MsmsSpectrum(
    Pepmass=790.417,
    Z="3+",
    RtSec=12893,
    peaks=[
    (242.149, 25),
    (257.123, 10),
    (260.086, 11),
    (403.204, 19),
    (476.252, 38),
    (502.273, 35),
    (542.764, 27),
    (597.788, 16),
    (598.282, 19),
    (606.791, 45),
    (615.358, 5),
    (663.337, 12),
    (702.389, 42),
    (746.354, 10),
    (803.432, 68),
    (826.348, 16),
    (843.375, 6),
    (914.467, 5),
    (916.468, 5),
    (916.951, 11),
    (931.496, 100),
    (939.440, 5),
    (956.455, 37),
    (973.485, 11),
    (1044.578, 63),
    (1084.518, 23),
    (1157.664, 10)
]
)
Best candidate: QFFHDPALQQLIQTSLVNNR
Posterior probability: 99%
Matched intensity: 87%; Cleavages seen: 11 of 19; Order taken from the database: Q1-A7, N18-R20
Peaks accounted for: y8 931.496 | y7 803.432 | y9 1044.578 | b10^2+ 606.791 | y6 702.389 | b8 956.455 | y4 502.273 | b9^2+ 542.764 | int(LQ) 242.149 | b9 1084.518 | b10-NH3^2+ 598.282 | y3 403.204 | b10-H2O^2+ 597.788 | b7-NH3 826.348 | b11^2+ 663.337 | y10 1157.664 | int(QQ) 257.123 | b7 843.375 | y8-NH3 914.467 | y5 615.358 | b8-NH3 939.440

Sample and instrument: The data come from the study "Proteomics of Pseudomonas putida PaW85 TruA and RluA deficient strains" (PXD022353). Sample source (organism): Pseudomonas putida KT2440. Conditions of this sample: strain: PaW85 (KT2440 isogenic); material: whole cells; genotype: wild type; medium: M9 glucose + casamino acids; time: mid-log phase. The protease used was trypsin. The instrument was LTQ Orbitrap XL.